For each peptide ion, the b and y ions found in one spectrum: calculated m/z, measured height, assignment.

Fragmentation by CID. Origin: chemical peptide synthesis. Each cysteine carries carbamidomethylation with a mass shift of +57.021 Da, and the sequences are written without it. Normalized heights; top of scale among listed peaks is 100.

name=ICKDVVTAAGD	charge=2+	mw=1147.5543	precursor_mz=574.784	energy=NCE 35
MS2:
[191.066]=11 "y2"; [262.103]=20 "y3";
[274.122]=13 "b2"; [333.140]=14 "y4";
[358.194]=2 "b6++"; [402.217]=5 "b3";
[408.718]=3 "b7++"; [434.188]=64 "y5";
[438.227]=3 "y9++"; [444.236]=14 "b8++";
[479.755]=51 "b9++"; [508.266]=42 "b10++";
[517.244]=13 "b4"; [518.242]=16 "y10++";
[533.257]=27 "y6"; [616.312]=36 "b5";
[632.325]=4 "y7"; [715.381]=100 "b6";
[747.352]=7 "y8"; [816.428]=36 "b7";
[875.447]=28 "y9"; [887.466]=38 "b8";
[958.503]=20 "b9"; [1015.524]=3 "b10";
[1035.478]=6 "y10"

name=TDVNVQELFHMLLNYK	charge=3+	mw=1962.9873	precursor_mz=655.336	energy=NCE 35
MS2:
[217.082]=8 "b2"; [316.150]=5 "b3";
[424.219]=2 "y3"; [430.193]=4 "b4";
[459.747]=5 "y7++"; [529.262]=10 "b5";
[533.281]=6 "y8++"; [537.303]=3 "y4";
[589.823]=8 "y9++"; [592.291]=1 "b10++";
[718.374]=64 "y11++"; [767.908]=45 "y12++";
[781.428]=3 "y6"; [824.929]=80 "y13++";
[874.464]=100 "y14++"; [918.487]=2 "y7";
[931.977]=13 "y15++"; [1065.555]=1 "y8"

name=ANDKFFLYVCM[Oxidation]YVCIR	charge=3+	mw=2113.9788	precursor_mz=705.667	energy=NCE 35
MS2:
[274.155]=1 "y4++"; [288.203]=5 "y2";
[355.686]=1 "y5++"; [362.177]=1 "b6++";
[418.719]=2 "b7++"; [429.209]=8 "b4";
[448.234]=33 "y3"; [500.250]=13 "b8++";
[509.219]=33 "y7++"; [547.302]=18 "y4";
[549.785]=9 "b9++"; [558.754]=37 "y8++";
[576.278]=7 "b5"; [629.800]=19 "b10++";
[640.285]=24 "y9++"; [696.827]=100 "y10++";
[710.365]=5 "y5"; [723.346]=8 "b6";
[770.361]=8 "y11++"; [784.849]=17 "b12++";
[834.383]=31 "b13++"; [836.430]=27 "b7";
[843.896]=5 "y12++"; [857.401]=18 "y6";
[907.943]=4 "y13++"; [914.399]=10 "b14++";
[965.457]=5 "y14++"; [970.941]=28 "b15++";
[999.493]=25 "b8"; [1017.431]=27 "y7";
[1022.478]=3 "y15++"; [1098.562]=14 "b9";
[1116.500]=8 "y8"; [1258.593]=2 "b10"

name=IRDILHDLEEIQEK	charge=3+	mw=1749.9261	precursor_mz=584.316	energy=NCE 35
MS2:
[270.192]=1 "b2"; [276.155]=3 "y2";
[374.727]=27 "b6++"; [385.219]=11 "b3";
[404.214]=2 "y3"; [432.240]=100 "b7++";
[488.782]=18 "b8++"; [498.303]=7 "b4";
[517.298]=11 "y4"; [553.304]=25 "b9++";
[570.780]=22 "y9++"; [611.388]=46 "b5";
[617.825]=37 "b10++"; [627.322]=2 "y10++";
[646.341]=17 "y5"; [674.367]=16 "b11++";
[683.864]=8 "y11++"; [738.396]=18 "b12++";
[741.378]=4 "y12++"; [748.446]=6 "b6";
[775.383]=34 "y6"; [802.918]=16 "b13++";
[863.473]=5 "b7"; [888.467]=27 "y7";
[976.557]=2 "b8"; [1003.494]=30 "y8";
[1140.553]=1 "y9"; [1234.643]=1 "b10";
[1347.727]=1 "b11"

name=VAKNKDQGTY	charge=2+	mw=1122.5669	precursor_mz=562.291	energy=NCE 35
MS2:
[171.113]=4 "b2"; [182.081]=9 "y1";
[283.129]=10 "y2"; [299.208]=4 "b3";
[340.150]=4 "y3"; [356.169]=2 "y6++";
[392.719]=4 "b7++"; [413.251]=16 "b4";
[421.230]=2 "b8++"; [468.209]=70 "y4";
[471.754]=55 "b9++"; [477.238]=100 "y8++";
[512.757]=44 "y9++"; [541.346]=15 "b5";
[583.236]=5 "y5"; [656.373]=50 "b6";
[711.331]=26 "y6"; [784.431]=17 "b7";
[825.374]=63 "y7"; [841.453]=9 "b8";
[942.500]=5 "b9"; [953.469]=21 "y8";
[1024.506]=2 "y9"

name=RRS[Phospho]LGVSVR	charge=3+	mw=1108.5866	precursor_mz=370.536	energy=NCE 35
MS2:
[157.108]=13 "b2++"; [175.119]=16 "y1";
[181.113]=2 "y3++"; [230.648]=2 "y4++";
[240.608]=58 "b3++"; [274.187]=6 "y2";
[297.150]=13 "b4++"; [313.210]=8 "b2";
[315.700]=3 "y6++"; [325.660]=43 "b5++";
[361.219]=100 "y3"; [375.195]=4 "b6++";
[418.711]=2 "b7++"; [460.288]=34 "y4";
[468.245]=4 "b8++"; [477.250]=15 "y8++";
[480.208]=3 "b3"; [517.309]=66 "y5";
[593.292]=2 "b4"; [630.393]=33 "y6";
[650.313]=3 "b5"; [797.392]=2 "y7"

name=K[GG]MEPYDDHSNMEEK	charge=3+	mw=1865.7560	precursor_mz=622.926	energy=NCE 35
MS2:
[276.155]=18 "y2"; [374.186]=18 "b2";
[405.198]=2 "y3"; [437.690]=23 "y7++";
[495.203]=52 "y8++"; [503.228]=33 "b3";
[536.238]=3 "y4"; [552.717]=7 "y9++";
[565.732]=14 "b8++"; [600.281]=4 "b4";
[609.248]=4 "b9++"; [634.248]=6 "y10++";
[650.281]=8 "y5"; [666.270]=2 "b10++";
[682.775]=100 "y11++"; [731.790]=9 "b11++";
[737.313]=25 "y6"; [747.296]=29 "y12++";
[763.344]=2 "b5"; [796.311]=59 "b12++";
[812.816]=15 "y13++"; [860.833]=12 "b13++";
[874.372]=6 "y7"; [878.371]=20 "b6";
[989.399]=3 "y8"; [993.398]=7 "b7";
[1104.426]=2 "y9"; [1364.542]=1 "y11"

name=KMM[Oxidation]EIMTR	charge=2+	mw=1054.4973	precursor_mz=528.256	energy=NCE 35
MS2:
[175.119]=5 "y1"; [260.143]=5 "b2";
[260.649]=2 "y4++"; [268.614]=1 "b4++";
[276.167]=8 "y2"; [390.676]=2 "b6++";
[398.688]=3 "y6++"; [407.207]=11 "y3";
[441.200]=3 "b7++"; [464.208]=12 "y7++";
[520.291]=41 "y4"; [536.221]=8 "b4";
[649.334]=14 "y5"; [780.345]=38 "b6";
[796.369]=51 "y6"; [881.393]=4 "b7";
[927.410]=100 "y7"

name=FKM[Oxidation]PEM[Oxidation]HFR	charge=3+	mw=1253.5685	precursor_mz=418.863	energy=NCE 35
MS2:
[175.119]=5 "y1"; [276.171]=38 "b2";
[303.644]=38 "y4++"; [322.187]=19 "y2";
[325.154]=5 "b5++"; [423.206]=5 "b3";
[459.246]=24 "y3"; [467.202]=5 "b7++";
[490.210]=100 "y7++"; [554.257]=48 "y8++";
[606.282]=14 "y4"; [649.301]=14 "b5"

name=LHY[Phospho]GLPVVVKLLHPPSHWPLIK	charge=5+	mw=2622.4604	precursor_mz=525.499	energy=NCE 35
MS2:
[235.670]=9 "y4++"; [251.150]=5 "b2";
[260.197]=3 "y2"; [328.710]=8 "y5++";
[332.646]=2 "b5++"; [358.875]=62 "y9+++";
[373.281]=2 "y3"; [381.173]=21 "b6++";
[397.240]=2 "y6++"; [404.561]=2 "y10+++";
[430.707]=6 "b7++"; [440.756]=2 "y7++";
[442.256]=15 "y11+++"; [470.334]=40 "y4";
[471.607]=13 "b12+++"; [480.241]=14 "b8++";
[489.282]=9 "y8++"; [494.180]=6 "b3";
[517.293]=28 "b13+++"; [537.808]=25 "y9++";
[549.644]=1 "b14+++"; [551.201]=7 "b4";
[555.672]=33 "y14+++"; [588.694]=100 "y15+++";
[593.823]=11 "b10++"; [606.338]=5 "y10++";
[621.717]=40 "y16+++"; [650.365]=12 "b11++";
[654.068]=60 "y17+++"; [656.413]=68 "y5";
[662.880]=4 "y11++"; [664.285]=49 "b5";
[691.763]=2 "y18+++"; [706.907]=3 "b12++";
[710.770]=3 "y19+++"; [718.719]=1 "b18+++";
[719.422]=21 "y12++"; [761.338]=6 "b6";
[775.436]=44 "b13++"; [783.469]=9 "y13++";
[788.764]=6 "b20+++"; [833.004]=2 "y14++";
[860.407]=9 "b7"; [882.538]=2 "y15++";
[959.475]=3 "b8"; [1074.609]=1 "y9"